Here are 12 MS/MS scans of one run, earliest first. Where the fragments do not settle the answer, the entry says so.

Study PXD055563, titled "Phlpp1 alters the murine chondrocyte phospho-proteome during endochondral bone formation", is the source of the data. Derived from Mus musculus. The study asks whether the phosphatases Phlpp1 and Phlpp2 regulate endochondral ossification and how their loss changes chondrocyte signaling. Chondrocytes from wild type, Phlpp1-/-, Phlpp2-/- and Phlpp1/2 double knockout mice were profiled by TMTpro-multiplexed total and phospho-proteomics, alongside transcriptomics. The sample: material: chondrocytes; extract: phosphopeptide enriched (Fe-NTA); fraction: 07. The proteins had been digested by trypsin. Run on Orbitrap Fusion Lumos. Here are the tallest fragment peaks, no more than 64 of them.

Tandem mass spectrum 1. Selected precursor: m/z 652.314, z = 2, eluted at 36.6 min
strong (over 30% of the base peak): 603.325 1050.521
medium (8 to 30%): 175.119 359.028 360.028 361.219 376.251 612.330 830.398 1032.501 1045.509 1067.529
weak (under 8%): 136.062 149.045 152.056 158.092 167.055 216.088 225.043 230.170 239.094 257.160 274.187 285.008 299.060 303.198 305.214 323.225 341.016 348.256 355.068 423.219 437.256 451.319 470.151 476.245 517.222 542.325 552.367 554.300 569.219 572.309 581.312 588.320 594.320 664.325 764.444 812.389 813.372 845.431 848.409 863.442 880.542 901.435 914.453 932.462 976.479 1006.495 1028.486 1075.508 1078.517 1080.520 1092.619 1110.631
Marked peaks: y_1 +R (175.119); y_2 +V (274.187); y_3 +S (361.219); y_4 +D (476.245); y_6 +TS (664.325); b_1 +[TMTpro]-A (376.251); y_1-NH3 (158.092); y_2-NH3 (257.160); y_8-H3PO4 (830.398); b_3-H3PO4 (542.325); b_6-H3PO4 (845.431); b_7-H3PO4 (932.462); a_1 (348.256); precursor-H3PO4++ (603.325); tag ion (305.214)
Best hit: [TMTpro]-APS[Phospho]TSDSVR
Confidence: high, 98%
Close rivals: n/a
Mods: a TMTpro tag on the N-terminus and phosphorylation on S3
Elemental formula: C44[13C]7H88N13[15N]2O22P
Bond coverage: 6 of 8
Organism: Mus musculus

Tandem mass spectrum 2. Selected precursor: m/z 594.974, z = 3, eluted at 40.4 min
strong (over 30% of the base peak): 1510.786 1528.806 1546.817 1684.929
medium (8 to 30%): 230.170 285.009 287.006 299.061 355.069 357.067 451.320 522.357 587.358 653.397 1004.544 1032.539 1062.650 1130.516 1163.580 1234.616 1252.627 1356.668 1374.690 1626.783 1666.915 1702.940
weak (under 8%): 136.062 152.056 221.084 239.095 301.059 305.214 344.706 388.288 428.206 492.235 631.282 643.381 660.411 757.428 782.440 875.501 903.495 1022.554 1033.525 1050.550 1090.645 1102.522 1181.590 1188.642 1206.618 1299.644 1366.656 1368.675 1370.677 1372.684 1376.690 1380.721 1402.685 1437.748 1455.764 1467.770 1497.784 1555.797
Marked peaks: y_1 +K[TMTpro] (451.320); y_2 +A (522.357); y_3 +M (653.397); y_4 +E (782.440); b_7 (1130.516); b_8++ +M (631.282); b_3-H3PO4 (587.358); b_4-H3PO4++ (344.706); b_5-H2O++ (428.206); b_6-H3PO4 (903.495); b_6-H2O++ (492.235); b_7-H3PO4 (1032.539); b_8-H3PO4 (1163.580); b_9-H3PO4 (1234.616); a_7 (1102.522); tag ion (305.214)
Best hit: [TMTpro]-RGS[Phospho]TSQEMAK[TMTpro]
Confidence: low, 60%
Close rivals: [TMTpro]-RGST[Phospho]SQEMAK[TMTpro] (very low, 35%)
Organism: Mus musculus

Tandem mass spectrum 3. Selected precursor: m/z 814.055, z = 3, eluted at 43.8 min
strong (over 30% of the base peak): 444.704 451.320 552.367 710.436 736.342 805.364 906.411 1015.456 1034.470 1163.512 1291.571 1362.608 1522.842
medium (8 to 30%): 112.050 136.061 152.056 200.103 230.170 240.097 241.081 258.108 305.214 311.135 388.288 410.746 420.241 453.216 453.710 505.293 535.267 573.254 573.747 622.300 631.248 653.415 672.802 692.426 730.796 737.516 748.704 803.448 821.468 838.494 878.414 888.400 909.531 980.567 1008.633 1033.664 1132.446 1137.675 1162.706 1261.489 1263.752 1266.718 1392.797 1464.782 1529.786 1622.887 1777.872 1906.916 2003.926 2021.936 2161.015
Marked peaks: y_1 +K[TMTpro] (451.320); y_2 +T (552.367); y_3 +T (653.415); y_4 +G (710.436); y_5 +Q (838.494); y_6 +A (909.531); y_7 +A (980.567); b_1 +[TMTpro]-D (420.241); b_2 +D (535.267); b_3 +S (622.300); b_4 +N (736.342); b_7 +S[Phospho]TQ (1132.446); b_8 +E (1261.489); y_4-H2O (692.426); y_5-NH3 (821.468); y_5-H2O++ (410.746); b_5-H3PO4 (805.364); b_6-H3PO4 (906.411); b_7-H3PO4 (1034.470); b_8-H3PO4 (1163.512); b_9-H3PO4 (1291.571); b_10-H3PO4 (1362.608); int(QA) (200.103); int(QE-H2O) (240.097); int(QE) (258.108); tag ion (305.214)
Best hit: [TMTpro]-DDSNS[Phospho]TQEQAAAQGTTK[TMTpro]
Confidence: fairly high, 85%
Close rivals: [TMTpro]-DDSNST[Phospho]QEQAAAQGTTK[TMTpro] (very low, 15%)
Mods: a TMTpro tag on the N-terminus, phosphorylation on S5 and a TMTpro tag on K17
Elemental formula: C83[13C]14H161N24[15N]4O42P
Bond coverage: 13 of 16
Organism: Mus musculus

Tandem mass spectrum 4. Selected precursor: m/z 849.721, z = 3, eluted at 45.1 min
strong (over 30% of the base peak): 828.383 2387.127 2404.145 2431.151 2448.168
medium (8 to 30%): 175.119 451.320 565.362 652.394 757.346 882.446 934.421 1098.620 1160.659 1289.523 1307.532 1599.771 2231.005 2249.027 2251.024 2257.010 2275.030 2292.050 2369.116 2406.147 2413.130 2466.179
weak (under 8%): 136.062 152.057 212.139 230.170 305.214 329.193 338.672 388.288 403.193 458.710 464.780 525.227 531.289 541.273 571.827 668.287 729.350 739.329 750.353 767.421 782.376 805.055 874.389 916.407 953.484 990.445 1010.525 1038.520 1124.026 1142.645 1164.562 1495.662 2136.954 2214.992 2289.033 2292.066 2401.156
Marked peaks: y_1 +R (175.119); y_5++ (338.672); y_6++ +E (403.193); y_7 +E (934.421); y_8++ +D (525.227); y_10 +EE (1307.532); y_7-H2O (916.407); y_7-H2O++ (458.710); y_10-H2O (1289.523); b_6-H3PO4++ (464.780); b_8-H3PO4 (1142.645); b_8-H3PO4++ (571.827); tag ion (305.214)
Best hit: [TMTpro]-LRPSTS[Phospho]VDEEDEESERER
Confidence: low, 45%
Close rivals: [TMTpro]-LRPS[Phospho]TSVDEEDEESERER (very low, 25%); [TMTpro]-LRPST[Phospho]SVDEEDEESERER (very low, 15%)
Organism: Mus musculus

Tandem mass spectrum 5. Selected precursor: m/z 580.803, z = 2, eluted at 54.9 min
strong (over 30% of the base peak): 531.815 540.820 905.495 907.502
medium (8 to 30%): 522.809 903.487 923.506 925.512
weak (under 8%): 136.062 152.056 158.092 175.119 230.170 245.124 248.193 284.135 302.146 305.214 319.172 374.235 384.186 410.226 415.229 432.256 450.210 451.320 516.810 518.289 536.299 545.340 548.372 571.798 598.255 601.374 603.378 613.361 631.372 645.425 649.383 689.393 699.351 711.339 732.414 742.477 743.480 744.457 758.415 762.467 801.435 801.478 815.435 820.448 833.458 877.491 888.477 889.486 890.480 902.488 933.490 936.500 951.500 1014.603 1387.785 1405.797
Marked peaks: y_1 +R (175.119); y_3 +GS (319.172); y_4 +I (432.256); y_5 +I (545.340); y_7 +GS (689.393); y_1-NH3 (158.092); y_2-NH3 (245.124); y_3-NH3 (302.146); y_4-NH3 (415.229); b_3-H3PO4 (518.289); b_3-H2O (598.255); b_4-H3PO4 (631.372); b_4-H2O (711.339); b_5-H3PO4 (744.457); b_6-H3PO4 (801.478); precursor-H3PO4++ (531.815); precursor-H2O++ (571.798); tag ion (305.214)
Best hit: [TMTpro]-S[Phospho]GSIIGSR
Confidence: high, 99%
Close rivals: n/a
Mods: a TMTpro tag on the N-terminus and phosphorylation on S1
Elemental formula: C39[13C]7H83N12[15N]2O18P
Bond coverage: 5 of 7
Organism: Mus musculus

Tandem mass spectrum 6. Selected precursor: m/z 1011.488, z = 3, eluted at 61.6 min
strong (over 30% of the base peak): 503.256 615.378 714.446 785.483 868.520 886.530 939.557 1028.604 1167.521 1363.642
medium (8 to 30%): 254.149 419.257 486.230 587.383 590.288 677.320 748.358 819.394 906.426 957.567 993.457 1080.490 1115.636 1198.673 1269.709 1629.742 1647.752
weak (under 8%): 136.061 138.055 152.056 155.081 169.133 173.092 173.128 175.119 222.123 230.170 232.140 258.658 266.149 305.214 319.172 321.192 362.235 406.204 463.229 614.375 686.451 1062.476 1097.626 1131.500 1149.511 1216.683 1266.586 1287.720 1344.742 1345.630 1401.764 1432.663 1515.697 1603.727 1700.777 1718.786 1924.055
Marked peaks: y_1 +R (175.119); y_2 +G (232.140); y_3 +S (319.172); y_4 +S (406.204); y_5 +P (503.256); y_6 +S (590.288); y_7 +S (677.320); y_8 +A (748.358); y_9 +A (819.394); y_10 +S (906.426); y_11 +S (993.457); y_12 +S (1080.490); y_13 +S (1167.521); y_14 +V (1266.586); y_15 +P (1363.642); b_1 +[TMTpro]-G (362.235); b_2 +G (419.257); b_4 +PV (615.378); b_5 +V (714.446); b_6 +A (785.483); b_7 +T (886.530); b_8 +A (957.567); b_9 +A (1028.604); b_10 +S (1115.636); b_11 +T (1216.683); b_12 +A (1287.720); b_13 +G (1344.742); b_14 +G (1401.764); y_5-NH3 (486.230); y_12-H2O (1062.476); y_13-H2O (1149.511); y_15-H2O (1345.630); y_16-H3PO4 (1432.663); y_19-H3PO4 (1647.752); y_20-H3PO4 (1718.786); b_7-H2O (868.520); b_8-H2O (939.557); b_10-H2O (1097.626); b_11-H2O (1198.673); b_12-H2O (1269.709); a_4 (587.383); a_5 (686.451); int(GP) (155.081); int(AT) (173.092); int(GPV) (254.149); tag ion (305.214)
Best hit: [TMTpro]-GGPVVATAASTAGGTS[Phospho]PVSSSSAASSPSSGR
Confidence: high, 98%
Close rivals: n/a
Mods: a TMTpro tag on the N-terminus and phosphorylation on S16
Elemental formula: C114[13C]7H204N35[15N]2O51P
Bond coverage: 28 of 30

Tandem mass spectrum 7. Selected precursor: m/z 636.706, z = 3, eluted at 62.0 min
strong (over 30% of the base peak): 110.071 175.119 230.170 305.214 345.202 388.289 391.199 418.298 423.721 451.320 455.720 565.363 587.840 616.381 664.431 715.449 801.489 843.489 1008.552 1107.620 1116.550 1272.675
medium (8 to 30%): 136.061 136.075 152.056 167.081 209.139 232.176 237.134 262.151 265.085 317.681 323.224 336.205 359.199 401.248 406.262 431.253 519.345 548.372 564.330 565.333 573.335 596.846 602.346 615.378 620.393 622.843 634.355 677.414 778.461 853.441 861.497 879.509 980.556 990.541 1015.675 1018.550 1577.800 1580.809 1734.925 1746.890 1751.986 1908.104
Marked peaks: y_1 +K[TMTpro] (451.320); y_2 +N (565.363); y_3 +V (664.431); y_4 +H (801.489); y_4++ (401.248); b_1 +[TMTpro]-T (406.262); b_2 +L (519.345); b_3 +T (620.393); b_4 +G (677.414); b_5 +T (778.461); b_6 +T (879.509); b_7 +E (1008.552); b_8 +V (1107.620); b_9++ +H (622.843); b_6-H2O (861.497); b_7-H2O (990.541); a_7 (980.556); precursor (1908.104); int(VHV) (336.205); immonium H (110.071); tag ion (305.214)
Best hit: [TMTpro]-TLTGTTEVHVNK[TMTpro]
Confidence: high, 99%
Close rivals: n/a
Mods: a TMTpro tag on the N-terminus and a TMTpro tag on K12
Elemental formula: C71[13C]14H144N18[15N]4O26
Bond coverage: 11 of 11
Organism: Mus musculus

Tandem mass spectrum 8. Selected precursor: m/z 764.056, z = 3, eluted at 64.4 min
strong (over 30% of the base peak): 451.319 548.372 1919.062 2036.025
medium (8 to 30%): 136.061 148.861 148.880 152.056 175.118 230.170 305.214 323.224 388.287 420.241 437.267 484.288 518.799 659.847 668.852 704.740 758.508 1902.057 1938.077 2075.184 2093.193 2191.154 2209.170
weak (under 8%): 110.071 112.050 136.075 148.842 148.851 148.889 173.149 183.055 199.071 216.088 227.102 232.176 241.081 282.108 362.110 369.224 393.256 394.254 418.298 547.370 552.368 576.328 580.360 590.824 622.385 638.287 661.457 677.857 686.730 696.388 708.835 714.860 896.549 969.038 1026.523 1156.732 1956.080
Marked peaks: y_1 +K[TMTpro] (451.319); y_2 +P (548.372); y_3 +L (661.457); y_4 +P (758.508); b_1 +[TMTpro]-D (420.241); b_3++ +K[TMTpro]D (484.288); b_4-H3PO4++ (518.799); b_6-H3PO4++ (590.824); tag ion (305.214)
Best hit: [TMTpro]-DK[TMTpro]DS[Phospho]GSSS[Phospho]PLPK[TMTpro]
Confidence: medium, 75%
Close rivals: [TMTpro]-DK[TMTpro]DS[Phospho]GSS[Phospho]SPLPK[TMTpro] (very low, 20%)
Organism: Mus musculus

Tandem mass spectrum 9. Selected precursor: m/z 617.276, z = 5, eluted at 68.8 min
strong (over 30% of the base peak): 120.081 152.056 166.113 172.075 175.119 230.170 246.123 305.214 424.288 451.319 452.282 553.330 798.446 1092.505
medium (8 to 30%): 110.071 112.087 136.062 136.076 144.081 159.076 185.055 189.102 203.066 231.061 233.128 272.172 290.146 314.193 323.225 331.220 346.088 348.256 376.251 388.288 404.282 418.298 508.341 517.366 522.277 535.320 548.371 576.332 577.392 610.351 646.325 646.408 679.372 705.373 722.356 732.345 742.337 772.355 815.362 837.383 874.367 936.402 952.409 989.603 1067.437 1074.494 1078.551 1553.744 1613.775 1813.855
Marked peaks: y_1 +R (175.119); y_2 +R (331.220); y_2++ (166.113); y_5 +EAD (646.325); y_9 (1092.505); y_13 (1613.775); y_15 +AE (1813.855); b_1 +[TMTpro]-F (452.282); b_2 +T (553.330); b_3 +G (610.351); y_2-NH3 (314.193); y_7-NH3 (815.362); y_9-H2O (1074.494); y_12-NH3++ (742.337); b_2-H2O (535.320); b_4-H3PO4 (679.372); a_1 (424.288); int(TG) (159.076); int(DD-CO) (203.066); int(DD) (231.061); int(DDD) (346.088); int(IHRD) (522.277); immonium H (110.071); immonium R-NH3 (112.087); immonium F (120.081); immonium Y (136.076); tag ion (305.214)
Best hit: [TMTpro]-FTGS[Phospho]FDDDAEIHRDPYGEEADRR
Confidence: fairly high, 90%
Close rivals: n/a
Mods: a TMTpro tag on the N-terminus and phosphorylation on S4
Elemental formula: C122[13C]7H190N35[15N]2O49P
Bond coverage: 9 of 22
Organism: Mus musculus

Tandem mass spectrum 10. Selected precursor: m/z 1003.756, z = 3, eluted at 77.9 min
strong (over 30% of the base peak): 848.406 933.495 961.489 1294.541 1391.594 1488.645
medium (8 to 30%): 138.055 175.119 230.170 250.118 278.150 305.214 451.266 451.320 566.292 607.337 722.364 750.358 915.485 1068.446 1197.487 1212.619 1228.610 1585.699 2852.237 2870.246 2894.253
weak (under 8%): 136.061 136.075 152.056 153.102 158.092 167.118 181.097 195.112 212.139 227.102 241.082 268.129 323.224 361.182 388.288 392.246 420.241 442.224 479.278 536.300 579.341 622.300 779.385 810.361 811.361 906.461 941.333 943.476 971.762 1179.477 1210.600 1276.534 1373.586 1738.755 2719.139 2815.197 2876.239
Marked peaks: y_1 +R (175.119); y_3 +LY (451.266); y_4 +D (566.292); y_6 +ED (810.361); y_8 +EE (1068.446); y_9 +E (1197.487); y_10 +P (1294.541); y_11 +P (1391.594); y_12 +P (1488.645); y_13 +P (1585.699); b_1 +[TMTpro]-S (392.246); b_2 +S (479.278); b_3 +G (536.300); b_4 +A (607.337); b_5 +D (722.364); b_6 +G (779.385); y_1-NH3 (158.092); y_9-H2O (1179.477); y_10-H2O (1276.534); y_11-H2O (1373.586); b_7-H3PO4 (848.406); b_8-H3PO4 (961.489); a_4 (579.341); int(PP-CO) (167.118); int(PP) (195.112); int(PE) (227.102); immonium Y (136.075); tag ion (305.214)
Best hit: [TMTpro]-SSGADGS[Phospho]LPST[Phospho]PPPPEEEEDDLYR
Confidence: medium, 70%
Close rivals: [TMTpro]-SSGADGS[Phospho]LPS[Phospho]TPPPPEEEEDDLYR (very low, 25%)
Organism: Mus musculus

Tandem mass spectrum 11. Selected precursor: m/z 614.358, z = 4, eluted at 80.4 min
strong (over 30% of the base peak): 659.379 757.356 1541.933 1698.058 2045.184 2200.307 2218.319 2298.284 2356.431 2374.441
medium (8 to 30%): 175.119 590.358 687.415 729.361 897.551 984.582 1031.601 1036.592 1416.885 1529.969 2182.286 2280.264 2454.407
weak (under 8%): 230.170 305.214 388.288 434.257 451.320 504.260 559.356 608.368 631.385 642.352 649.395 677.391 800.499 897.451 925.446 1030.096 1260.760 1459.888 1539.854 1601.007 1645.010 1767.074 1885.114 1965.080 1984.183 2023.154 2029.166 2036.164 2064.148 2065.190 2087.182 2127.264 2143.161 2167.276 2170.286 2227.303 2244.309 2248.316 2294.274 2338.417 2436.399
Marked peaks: y_1 +R (175.119); y_5 (559.356); y_6 +Q (687.415); y_7 +L (800.499); y_8 +P (897.551); y_9 +S (984.582); y_10 +K[TMTpro] (1416.885); y_11 +L (1529.969); y_12 +A (1601.007); y_13 +P (1698.058); b_1 +[TMTpro]-E (434.257); b_2 +R (590.358); b_3 +S[Phospho] (757.356); b_5 +PA (925.446); y_14-H3PO4 (1767.074); b_3-H3PO4 (659.379); b_8-H3PO4 (1459.888); b_8-H2O (1539.854); b_12-H3PO4 (1885.114); b_12-H2O (1965.080); b_13-H3PO4 (1984.183); b_13-H2O (2064.148); a_3 (729.361); a_5 (897.451); precursor (2454.407); tag ion (305.214)
Best hit: [TMTpro]-ERS[Phospho]PALK[TMTpro]SPLQSVVVR
Confidence: high, 99%
Close rivals: n/a
Mods: a TMTpro tag on the N-terminus, phosphorylation on S3 and a TMTpro tag on K7
Elemental formula: C93[13C]14H187N26[15N]4O32P
Bond coverage: 12 of 15
Organism: Mus musculus

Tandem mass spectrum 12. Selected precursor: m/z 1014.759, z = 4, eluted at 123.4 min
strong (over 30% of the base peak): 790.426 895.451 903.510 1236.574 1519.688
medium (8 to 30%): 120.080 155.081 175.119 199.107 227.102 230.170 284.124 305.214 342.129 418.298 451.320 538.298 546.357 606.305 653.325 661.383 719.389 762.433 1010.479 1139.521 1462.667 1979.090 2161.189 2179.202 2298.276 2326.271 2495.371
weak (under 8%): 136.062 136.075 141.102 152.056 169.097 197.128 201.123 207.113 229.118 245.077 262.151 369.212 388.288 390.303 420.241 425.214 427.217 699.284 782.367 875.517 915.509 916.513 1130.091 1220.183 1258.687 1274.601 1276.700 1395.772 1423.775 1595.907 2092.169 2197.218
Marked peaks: y_1 +R (175.119); y_2 +S (262.151); y_3 +Y (425.214); y_4 +L (538.298); y_5 +D (653.325); y_6 +E (782.367); y_7 +L (895.451); y_8 +D (1010.479); y_9 +E (1139.521); y_10 +P (1236.574); y_12 +PE (1462.667); y_13 +G (1519.688); b_1 +[TMTpro]-I (418.298); b_2 +Q (546.357); b_3 +D (661.383); b_4 +E (790.426); b_5 +I (903.510); b_12-H3PO4 (1595.907); b_16-H3PO4 (1979.090); b_17-H3PO4 (2092.169); b_18-H3PO4 (2179.202); b_18-H2O++ (1130.091); b_19-H3PO4 (2326.271); b_20-H3PO4++ (1220.183); a_1 (390.303); a_4 (762.433); a_5 (875.517); int(PA-CO) (141.102); int(GP) (155.081); int(PA) (169.097); int(PE-CO) (199.107); int(LS) (201.123); int(PE) (227.102); int(DL) (229.118); int(DE) (245.077); int(GPE) (284.124); int(PED) (342.129); int(PEDLED) (699.284); immonium F (120.080); immonium Y (136.075); tag ion (305.214)
Best hit: [TMTpro]-IQDEIPALS[Phospho]VSRPQTGLSFLGPEPEDLEDLYSR
Confidence: low, 50%
Close rivals: [TMTpro]-IQDEIPALSVS[Phospho]RPQTGLSFLGPEPEDLEDLYSR (very low, 35%); [TMTpro]-IQDEIPALSVSRPQT[Phospho]GLSFLGPEPEDLEDLYSR (very low, 10%)
Organism: Mus musculus